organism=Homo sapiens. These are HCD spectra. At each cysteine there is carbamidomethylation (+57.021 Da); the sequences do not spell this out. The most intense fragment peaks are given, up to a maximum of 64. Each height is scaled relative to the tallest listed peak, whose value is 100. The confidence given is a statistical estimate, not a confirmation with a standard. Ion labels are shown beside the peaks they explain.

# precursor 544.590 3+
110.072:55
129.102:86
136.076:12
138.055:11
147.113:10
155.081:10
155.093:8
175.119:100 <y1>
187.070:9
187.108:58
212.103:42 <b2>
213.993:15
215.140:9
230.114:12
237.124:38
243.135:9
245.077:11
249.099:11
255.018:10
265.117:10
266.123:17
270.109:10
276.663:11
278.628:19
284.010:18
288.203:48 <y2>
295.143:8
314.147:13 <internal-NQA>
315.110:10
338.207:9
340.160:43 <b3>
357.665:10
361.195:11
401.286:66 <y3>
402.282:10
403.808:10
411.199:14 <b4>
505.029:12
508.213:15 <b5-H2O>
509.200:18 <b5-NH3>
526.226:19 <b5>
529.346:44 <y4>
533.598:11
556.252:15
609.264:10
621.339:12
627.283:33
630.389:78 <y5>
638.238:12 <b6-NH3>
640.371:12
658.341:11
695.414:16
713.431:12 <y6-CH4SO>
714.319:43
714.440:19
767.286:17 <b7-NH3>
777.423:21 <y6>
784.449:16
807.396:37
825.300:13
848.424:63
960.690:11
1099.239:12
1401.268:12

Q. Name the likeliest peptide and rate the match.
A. PNQADEEAM[Oxidation]TQIIR (strong, 90%)

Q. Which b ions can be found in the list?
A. b2, b3, b4 and b5.

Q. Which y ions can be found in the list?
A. y1, y2, y3, y4, y5 and y6.